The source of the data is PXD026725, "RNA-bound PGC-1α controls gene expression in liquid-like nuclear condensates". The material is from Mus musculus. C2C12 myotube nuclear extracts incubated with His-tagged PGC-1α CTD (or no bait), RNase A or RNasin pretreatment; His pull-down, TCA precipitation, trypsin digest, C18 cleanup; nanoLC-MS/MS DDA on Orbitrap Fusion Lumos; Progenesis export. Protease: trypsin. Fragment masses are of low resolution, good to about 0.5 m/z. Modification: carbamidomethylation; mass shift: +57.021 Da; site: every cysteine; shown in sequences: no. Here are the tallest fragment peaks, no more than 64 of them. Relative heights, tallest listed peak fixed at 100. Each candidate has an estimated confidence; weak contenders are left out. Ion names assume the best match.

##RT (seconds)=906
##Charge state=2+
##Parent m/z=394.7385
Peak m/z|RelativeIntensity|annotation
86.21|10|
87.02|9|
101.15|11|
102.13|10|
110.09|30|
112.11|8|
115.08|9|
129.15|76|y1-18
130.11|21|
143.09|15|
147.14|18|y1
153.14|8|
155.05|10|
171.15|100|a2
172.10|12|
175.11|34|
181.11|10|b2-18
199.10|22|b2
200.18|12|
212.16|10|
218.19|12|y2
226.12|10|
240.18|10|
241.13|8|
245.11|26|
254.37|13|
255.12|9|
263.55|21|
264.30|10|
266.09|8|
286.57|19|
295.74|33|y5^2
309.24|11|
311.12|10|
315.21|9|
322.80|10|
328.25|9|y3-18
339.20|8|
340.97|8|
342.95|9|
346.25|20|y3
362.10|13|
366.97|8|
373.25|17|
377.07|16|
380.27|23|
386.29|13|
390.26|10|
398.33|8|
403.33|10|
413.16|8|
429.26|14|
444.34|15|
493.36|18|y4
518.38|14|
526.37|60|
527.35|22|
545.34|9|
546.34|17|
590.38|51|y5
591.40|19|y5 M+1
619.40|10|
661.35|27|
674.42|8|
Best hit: VVPM[Oxidation]KAK, 0.99
Calculated monoisotopic mass: 787.4626 Da
Mass error: -0.2 ppm
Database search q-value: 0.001
Species: Mus musculus